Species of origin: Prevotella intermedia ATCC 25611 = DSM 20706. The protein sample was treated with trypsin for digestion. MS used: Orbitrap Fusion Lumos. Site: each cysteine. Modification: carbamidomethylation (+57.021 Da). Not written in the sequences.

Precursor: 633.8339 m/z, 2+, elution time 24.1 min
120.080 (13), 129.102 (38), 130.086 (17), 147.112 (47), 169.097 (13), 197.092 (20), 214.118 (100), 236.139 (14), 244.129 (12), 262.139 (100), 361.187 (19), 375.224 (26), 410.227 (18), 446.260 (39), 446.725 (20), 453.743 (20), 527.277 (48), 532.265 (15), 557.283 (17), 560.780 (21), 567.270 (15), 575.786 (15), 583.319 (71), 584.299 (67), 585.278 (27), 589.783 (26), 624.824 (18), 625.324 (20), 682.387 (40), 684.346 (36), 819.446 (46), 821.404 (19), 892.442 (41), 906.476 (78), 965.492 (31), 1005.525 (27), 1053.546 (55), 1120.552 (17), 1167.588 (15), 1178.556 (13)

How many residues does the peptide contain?
Residue count: 11.

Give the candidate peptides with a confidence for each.
  VNFSHVHAIDK (0.99)

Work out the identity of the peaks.
y2	262.139
b2	214.118
y8	906.476
y5	583.319
y10++	584.299
y9	1053.546
y9++	527.277
y1	147.112
y7	819.446
b8	892.442
y6	682.387
y4	446.260
y1-H2O	129.102
b6	684.346
b5	585.278
b9	1005.525
y3	375.224
b10++	560.780
b8++	446.725
y8++	453.743
b2-NH3	197.092
precursor-NH3++	625.324
b7	821.404
b3	361.187
y7++	410.227
precursor-H2O++	624.824
y1-NH3	130.086
a5	557.283
b10	1120.552
y10-NH3++	575.786
b5-H2O	567.270
y10	1167.588
Imm-F	120.080
y2-H2O	244.129

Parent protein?
TonB-dependent receptor (CTM58_08615, A0A2M8TW07), residues 363 to 373; it is shared, with other genes numbering 12.

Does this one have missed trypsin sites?
No, none.